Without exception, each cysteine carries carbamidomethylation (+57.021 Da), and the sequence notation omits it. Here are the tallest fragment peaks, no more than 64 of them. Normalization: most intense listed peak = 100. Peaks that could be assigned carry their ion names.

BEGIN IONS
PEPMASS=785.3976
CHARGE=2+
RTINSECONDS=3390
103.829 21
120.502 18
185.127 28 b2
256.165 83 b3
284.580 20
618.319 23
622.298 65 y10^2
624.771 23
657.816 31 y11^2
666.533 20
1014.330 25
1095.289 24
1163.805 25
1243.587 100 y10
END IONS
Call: ALAAPAAEEK(gg)EEAR
Conf.: 0.60
Observed mass: 1568.781 Da

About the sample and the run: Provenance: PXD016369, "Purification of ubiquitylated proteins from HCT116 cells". Biological source: Homo sapiens. Sample conditions: strain: HCT116; material: cells; health: colon carcinoma; treatment: untreated; dose: 0 M; time: 0 min; extract: di-Gly peptide enrichment of TUBE-captured ubiquitylated proteins. Protein digestion was performed with trypsin. The instrument was Q Exactive.